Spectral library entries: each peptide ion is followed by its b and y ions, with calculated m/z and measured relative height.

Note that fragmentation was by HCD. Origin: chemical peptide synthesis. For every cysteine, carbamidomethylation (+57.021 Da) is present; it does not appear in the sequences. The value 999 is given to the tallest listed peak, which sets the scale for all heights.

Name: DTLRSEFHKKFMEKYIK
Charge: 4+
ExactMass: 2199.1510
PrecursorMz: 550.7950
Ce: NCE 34
mzs: [147.1128,217.0819,260.1969,406.2227,423.2602,451.2567,486.2671,493.7382,500.2795,543.8044,557.7856,572.3044,593.3066,607.8519,621.8331,624.3381,647.6611,662.0328,680.3978,685.3558,695.3673,702.3417,811.4382,825.4089,849.4101,889.4564,958.5067,970.9880,986.4690]
intensities: [999,390,291,58,217,121,107,75,246,100,184,66,77,146,80,103,247,82,143,157,128,392,113,90,217,101,85,73,84]
assignment: ["y1","b2","y2","y6^2+","y3","y10^3+","b4","b8^2+","y11^3+","y8^2+","b9^2+","y13^3+","b14^3+","y9^2+","b10^2+","y14^3+","b15^3+","y15^3+","y5","b16^3+","b11^2+","b6","y6","b13^2+","b7","b14^2+","y7","b15^2+","b8"]

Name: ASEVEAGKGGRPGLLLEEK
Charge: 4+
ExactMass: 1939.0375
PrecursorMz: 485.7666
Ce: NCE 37
mzs: [147.1128,159.0764,276.1554,387.1874,405.1980,451.9331,475.6122,512.6229,518.2820,518.6264,551.6492,556.3271,584.8379,623.6741,631.3661,648.8853,677.3961,712.9146,768.4307,777.4359,826.9702,898.5244,1168.6685]
intensities: [790,418,797,299,214,82,268,270,185,203,263,56,714,134,174,280,629,999,293,914,303,149,175]
assignment: ["y1","b2","y2","b4","y3","y13^3+","y14^3+","b16^3+","y4","y15^3+","y16^3+","y10^2+","y11^2+","y18^3+","y5","y12^2+","y13^2+","y14^2+","b16^2+","y15^2+","y16^2+","y8","y11"]

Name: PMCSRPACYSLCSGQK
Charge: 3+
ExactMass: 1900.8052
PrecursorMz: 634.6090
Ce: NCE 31
mzs: [147.1128,229.1005,275.1714,290.1314,316.6358,332.1928,389.1312,390.1895,400.6807,419.2249,480.6960,562.2277,579.2555,605.7437,632.2643,635.7814,662.2858,692.3396,713.8319,742.3011,757.3480,779.3716,785.8171,800.3542,837.3633,878.3571,902.8835,942.4349,960.3848,1102.4656,1123.4481,1210.4802,1270.5554,1323.5642]
intensities: [96,142,29,6,19,68,42,4,7,90,61,47,114,61,27,13,29,57,21,13,186,109,7,21,999,8,777,45,24,17,11,16,40,22]
assignment: ["y1","b2","y2","y5^2+","b5^2+","y3","b3","y7^2+","b7^2+","y4","b8^2+","b9^2+","y5","b10^2+","b5","y11^2+","b11^2+","y6","y12^2+","b12^2+","y13^2+","y7","b13^2+","b7","y14^2+","b15^2+","y15^2+","y8","b8","y9","b9","b10","y11","b11"]

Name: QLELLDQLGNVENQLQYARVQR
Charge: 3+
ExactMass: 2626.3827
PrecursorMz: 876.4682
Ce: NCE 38
mzs: [175.1190,242.1499,303.1775,371.1925,402.2459,581.3280,638.3495,702.8707,752.4050,809.4265,837.9371,894.4792,958.5085,1016.0220,1072.5640]
intensities: [999,912,160,544,181,141,456,129,164,119,956,405,503,402,309]
assignment: ["y1","b2","y2","b3","y3","y9^2+","y10^2+","y11^2+","y12^2+","y13^2+","y14^2+","y15^2+","y16^2+","y17^2+","y18^2+"]